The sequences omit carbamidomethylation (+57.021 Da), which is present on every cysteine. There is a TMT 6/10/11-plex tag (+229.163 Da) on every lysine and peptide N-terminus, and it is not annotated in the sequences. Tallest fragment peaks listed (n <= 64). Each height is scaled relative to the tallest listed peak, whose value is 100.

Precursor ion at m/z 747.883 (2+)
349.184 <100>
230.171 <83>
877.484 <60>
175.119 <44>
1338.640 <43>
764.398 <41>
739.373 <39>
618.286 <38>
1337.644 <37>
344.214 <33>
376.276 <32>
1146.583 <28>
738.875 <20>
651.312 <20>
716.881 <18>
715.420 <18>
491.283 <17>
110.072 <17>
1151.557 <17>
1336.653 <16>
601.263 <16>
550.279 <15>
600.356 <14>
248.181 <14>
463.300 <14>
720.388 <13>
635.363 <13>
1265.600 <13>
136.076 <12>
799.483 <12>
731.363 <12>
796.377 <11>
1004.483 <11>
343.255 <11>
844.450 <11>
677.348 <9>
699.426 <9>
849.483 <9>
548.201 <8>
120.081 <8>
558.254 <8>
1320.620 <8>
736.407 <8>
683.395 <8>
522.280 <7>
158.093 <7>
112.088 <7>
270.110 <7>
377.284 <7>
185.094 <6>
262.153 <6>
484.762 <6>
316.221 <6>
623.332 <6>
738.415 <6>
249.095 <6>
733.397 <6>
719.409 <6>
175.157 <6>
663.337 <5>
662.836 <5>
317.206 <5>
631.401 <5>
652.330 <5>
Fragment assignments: 175.12 y(1) +R | 262.15 y(2) +S | 349.18 y(3) +S | 618.29 y(6) +PGD | 731.36 y(7) +L | 844.45 y(8) +L | 1004.48 y(9) +C | 1151.56 y(10) +F | 344.21 b(1) +N | 491.28 b(2) +F | 651.31 b(3) +C | 764.40 b(4) +L | 877.48 b(5) +L | 1146.58 b(8) +PGD | 158.09 y(1)-NH3 | 601.26 y(6)-NH3 | 316.22 a(1) | 736.41 a(4) | 849.48 a(5) | 738.88 parent-H2O++ | 739.37 parent-NH3++ | 270.11 internal PGD | 112.09 immonium R-NH3 | 120.08 immonium F | 230.17 cleaved tag
Possible sequences:
#1 NFCLLPGDSSR (0.99)
Modified residues: only the fixed ones | Explained intensity: 58% | Protein: CST complex subunit CTC1 (Ctc1, A0A8I6AE77) | Location: 747-757 | Protein's organism: Rattus norvegicus | Observed mass: 1493.751 Da | Order taken from the database: P6-D8

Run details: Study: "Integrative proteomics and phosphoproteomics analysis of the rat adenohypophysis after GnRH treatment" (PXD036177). The sample is from Rattus norvegicus. The sample: material: adenohypophysis; multiplexed conditions: negative control and GnRH (gonadorelin) treated. The enzyme used for digestion was trypsin. Fragment spectra were generated by HCD and measured on Q Exactive HF.